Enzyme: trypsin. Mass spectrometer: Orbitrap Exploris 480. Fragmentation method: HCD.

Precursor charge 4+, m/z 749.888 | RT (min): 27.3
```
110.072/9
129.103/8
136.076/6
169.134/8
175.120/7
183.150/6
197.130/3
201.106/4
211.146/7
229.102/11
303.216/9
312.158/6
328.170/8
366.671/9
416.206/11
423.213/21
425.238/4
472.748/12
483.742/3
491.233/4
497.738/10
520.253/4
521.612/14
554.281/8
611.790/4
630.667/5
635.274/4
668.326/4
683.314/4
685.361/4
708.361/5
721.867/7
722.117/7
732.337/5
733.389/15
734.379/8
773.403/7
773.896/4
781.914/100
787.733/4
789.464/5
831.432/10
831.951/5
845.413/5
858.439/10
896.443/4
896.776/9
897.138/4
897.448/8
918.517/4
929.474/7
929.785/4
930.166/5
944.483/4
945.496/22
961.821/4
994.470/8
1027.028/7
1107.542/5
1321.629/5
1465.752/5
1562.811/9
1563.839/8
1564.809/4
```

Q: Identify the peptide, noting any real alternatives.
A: IPVDPDAHVYPMVPPGAANHEMILEKR
Estimated probability: 0.99

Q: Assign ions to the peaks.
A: 175.120 y1 | 303.216 y2 | 789.464 y6 | 918.517 y7 | 1465.752 y13 | 733.389 y13(2+) | 1562.811 y14 | 781.914 y14(2+) | 521.612 y14(3+) | 945.496 y17(2+) | 630.667 y17(3+) | 1027.028 y18(2+) | 896.443 y24(3+) | 929.474 y25(3+) | 961.821 y26(3+) | 211.146 b2 | 425.238 b4 | 708.361 b7 | 845.413 b8 | 423.213 b8(2+) | 944.483 b9 | 472.748 b9(2+) | 1107.542 b10 | 554.281 b10(2+) | 668.326 b12(2+) | 773.403 y14-17(2+) | 183.150 a2 | 169.134 internal PV-28 | 197.130 internal PV | 201.106 internal PM-28 | 229.102 internal PM | 312.158 internal PVD | 328.170 internal PMV | 491.233 internal VYPM | 520.253 internal PDAHV | 683.314 internal PDAHVY | 110.072 H immonium | 136.076 Y immonium | 896.776 y24(3+) iso1

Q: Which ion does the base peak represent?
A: The m/z 781.914 peak is y14(2+), meaning the last 14 residues (PPGAANHEMILEKR), charge 2+.

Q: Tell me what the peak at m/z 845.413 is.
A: m/z 845.413 is b8: the first 8 residues (IPVDPDAH), charge 1+.

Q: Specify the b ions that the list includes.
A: b2, b4, b7, b8, b9, b10 and b12.